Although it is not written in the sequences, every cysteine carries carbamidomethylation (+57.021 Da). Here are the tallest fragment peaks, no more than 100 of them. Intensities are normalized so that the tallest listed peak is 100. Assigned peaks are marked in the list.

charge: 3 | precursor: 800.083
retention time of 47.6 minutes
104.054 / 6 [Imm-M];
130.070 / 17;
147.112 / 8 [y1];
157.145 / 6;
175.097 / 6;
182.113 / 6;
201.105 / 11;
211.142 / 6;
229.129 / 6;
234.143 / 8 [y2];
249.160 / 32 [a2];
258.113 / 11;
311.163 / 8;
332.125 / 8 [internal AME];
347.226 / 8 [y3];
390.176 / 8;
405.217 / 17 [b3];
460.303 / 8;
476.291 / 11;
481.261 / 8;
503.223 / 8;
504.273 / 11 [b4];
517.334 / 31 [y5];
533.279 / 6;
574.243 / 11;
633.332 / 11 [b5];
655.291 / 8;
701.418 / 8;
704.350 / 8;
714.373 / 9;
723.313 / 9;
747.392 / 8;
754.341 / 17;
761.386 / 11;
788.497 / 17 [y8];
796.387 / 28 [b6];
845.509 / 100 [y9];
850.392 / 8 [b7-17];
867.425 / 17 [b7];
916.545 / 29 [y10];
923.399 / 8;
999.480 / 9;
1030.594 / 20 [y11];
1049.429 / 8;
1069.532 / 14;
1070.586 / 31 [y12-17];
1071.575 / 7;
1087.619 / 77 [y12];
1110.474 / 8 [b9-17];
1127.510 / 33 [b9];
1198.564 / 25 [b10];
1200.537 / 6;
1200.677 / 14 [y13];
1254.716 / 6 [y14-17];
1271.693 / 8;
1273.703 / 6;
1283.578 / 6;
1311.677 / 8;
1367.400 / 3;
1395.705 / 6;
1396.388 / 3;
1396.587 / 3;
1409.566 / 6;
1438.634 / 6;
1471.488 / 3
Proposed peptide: LYQVEYAMEAIGNAGSAIGILSK (0.99)
Modified residues: none | Elemental formula: C107H172N26O34S | Measured neutral mass: 2397.227 Da | Order not fixed by the main ion series: L1-Q3, M8-E9, S16-I18, G19-I20

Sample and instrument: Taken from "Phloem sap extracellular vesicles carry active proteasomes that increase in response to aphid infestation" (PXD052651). The sample material stems from Cucumis melo var. momordica. Conditions of this sample: material: phloem sap extracellular vesicles. Digestion was done with trypsin. Data acquired on TripleTOF 5600.